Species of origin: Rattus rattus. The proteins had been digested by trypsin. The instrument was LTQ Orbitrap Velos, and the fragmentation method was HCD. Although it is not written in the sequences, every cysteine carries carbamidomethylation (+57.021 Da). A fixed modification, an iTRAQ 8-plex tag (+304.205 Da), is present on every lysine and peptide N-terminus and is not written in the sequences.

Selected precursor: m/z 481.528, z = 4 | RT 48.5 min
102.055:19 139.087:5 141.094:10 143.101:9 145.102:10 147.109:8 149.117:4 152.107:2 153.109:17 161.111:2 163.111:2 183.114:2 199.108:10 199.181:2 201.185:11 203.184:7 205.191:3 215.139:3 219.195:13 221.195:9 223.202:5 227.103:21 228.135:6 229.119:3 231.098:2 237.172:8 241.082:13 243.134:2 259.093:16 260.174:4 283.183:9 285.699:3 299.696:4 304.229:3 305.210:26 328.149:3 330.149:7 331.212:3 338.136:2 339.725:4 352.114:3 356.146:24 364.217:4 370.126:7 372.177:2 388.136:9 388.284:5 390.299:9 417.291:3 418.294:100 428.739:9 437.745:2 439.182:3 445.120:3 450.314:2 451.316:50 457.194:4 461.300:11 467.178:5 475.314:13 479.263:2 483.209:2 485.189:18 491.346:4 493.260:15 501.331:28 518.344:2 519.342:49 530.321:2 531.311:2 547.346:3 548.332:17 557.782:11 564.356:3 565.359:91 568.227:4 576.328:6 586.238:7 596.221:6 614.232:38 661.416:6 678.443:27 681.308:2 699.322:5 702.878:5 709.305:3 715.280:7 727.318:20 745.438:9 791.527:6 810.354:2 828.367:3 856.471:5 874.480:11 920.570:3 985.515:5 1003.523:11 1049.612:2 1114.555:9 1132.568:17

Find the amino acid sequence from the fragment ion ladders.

Converting the precursor at m/z 481.528 (4+) to neutral mass gives 1922.083 Da.

Series: y; read from: C-terminus; start: water plus a proton (19.018):
y1 451.316: +432.298 = K(+304.21)
y2 565.359: +114.043 = N
y3 678.443: +113.084 = L/I
y4 791.527: +113.084 = L/I
y5 920.570: +129.043 = E
y6 1049.612: +129.042 = E
Beyond the last y ion, up to the whole peptide (MH+): 873.48 = residues not identified by this step

Stepping through the b ions from the N-terminus, beginning from a proton (1.007):
b1 418.294: +417.287 = L/I with the terminal +304.21
b2 519.342: +101.048 = T
b4 745.438: +226.096 = a gap, perhaps E + P
b5 874.480: +129.042 = E
b6 1003.523: +129.043 = E
b7 1132.568: +129.045 = E

Sequence with mass gaps: LT[226.096 Da]EEELLNK. L = Leu or Ile.

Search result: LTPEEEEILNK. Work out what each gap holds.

226.096 Da is PE, whose residues add up to 226.095.
Whole peptide: calculated 1922.082 Da, measured 1922.083.

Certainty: 99%
Annotated peaks: 102.055 imm E | 199.108 int TP | 215.139 int EI-CO | 227.103 int PE | 228.135 int LN | 231.098 int EE-CO | 241.082 int EE-H2O | 243.134 int EI | 259.093 int EE | 283.183 y2 2+ | 305.210 tag ion | 328.149 int TPE | 331.212 y3-NH3 2+ | 338.136 int PEE-H2O | 339.725 y3 2+ | 356.146 int PEE | 370.126 int EEE-H2O | 372.177 int EEI | 388.136 int EEE | 390.299 a1 | 418.294 b1 | 451.316 y1 | 457.194 int TPEE | 485.189 int PEEE | 491.346 a2 | 501.331 b2-H2O | 519.342 b2 | 547.346 y2-H2O | 548.332 y2-NH3 | 565.359 y2 | 614.232 int PEEEE | 661.416 y3-NH3 | 678.443 y3 | 702.878 y9 2+ | 727.318 int PEEEEI | 745.438 b4 | 791.527 y4 | 856.471 b5-H2O | 874.480 b5 | 920.570 y5 | 985.515 b6-H2O | 1003.523 b6 | 1049.612 y6 | 1114.555 b7-H2O | 1132.568 b7